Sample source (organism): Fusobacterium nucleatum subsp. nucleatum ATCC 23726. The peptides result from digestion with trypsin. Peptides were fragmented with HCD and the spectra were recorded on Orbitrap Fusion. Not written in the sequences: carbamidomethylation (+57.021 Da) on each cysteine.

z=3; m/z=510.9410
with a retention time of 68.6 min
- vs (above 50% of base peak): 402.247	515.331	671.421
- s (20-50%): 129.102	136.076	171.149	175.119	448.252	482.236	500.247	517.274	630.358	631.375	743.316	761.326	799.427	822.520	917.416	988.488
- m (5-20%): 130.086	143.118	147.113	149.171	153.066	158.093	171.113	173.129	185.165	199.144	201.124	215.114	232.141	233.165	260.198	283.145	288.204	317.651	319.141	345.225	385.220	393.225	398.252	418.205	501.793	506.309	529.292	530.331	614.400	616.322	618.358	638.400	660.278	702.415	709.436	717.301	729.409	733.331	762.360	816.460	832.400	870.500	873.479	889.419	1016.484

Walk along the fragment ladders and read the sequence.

At charge 3+, a precursor m/z of 510.9410 gives a neutral mass of 1529.801 Da.

Here is the y series, read from the C-terminus and starting from water plus a proton (19.018):
y1 175.119: +156.101 = R
y2 232.141: +57.022 = G
y3 345.225: +113.084 = L/I
y4 402.247: +57.022 = G
y5 515.331: +113.084 = L/I
y6 614.400: +99.069 = V
y7 671.421: +57.021 = G
Gap between the last y ion and the whole peptide (MH+): 859.39 = a gap that this step does not resolve

b series, read from the N-terminus, beginning at a proton (1.007):
b? 385.220: +384.213 = a gap that this step does not resolve
b? 500.247: +115.027 = a gap consistent with D
b? 660.278: +160.031 = C(+57.02)
b? 761.326: +101.048 = T
b? 917.416: +156.090 = possibly R, or G + V
b? 1016.484: +99.068 = V

Across the two ladders, b 761.326 to the complement of y 671.421: 99.07 = V

Sequence with mass gaps: [gap 384.213][gap 115.027]CTVGVLGLGR. I and L are not distinguished.

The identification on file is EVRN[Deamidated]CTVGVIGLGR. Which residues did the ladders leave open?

- EVR: calculated 384.212, observed 384.213
- N[Deamidated]: calculated 115.027, observed 115.027
Peptide mass: 1529.798 Da (calculated).

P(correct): 95%
Annotated peaks: 175.119 = y_1 | 232.141 = y_2 | 345.225 = y_3 | 402.247 = y_4 | 515.331 = y_5 | 614.400 = y_6 | 671.421 = y_7 | 385.220 = b_3 | 500.247 = b_4 | 660.278 = b_5 | 761.326 = b_6 | 917.416 = b_8 | 1016.484 = b_9 | 158.093 = y_1-NH3 | 215.114 = y_2-NH3 | 482.236 = b_4-H2O | 743.316 = b_6-H2O | 201.124 = a_2 | 733.331 = a_6 | 889.419 = a_8 | 988.488 = a_9 | 143.118 = IG-CO internal | 171.113 = IG internal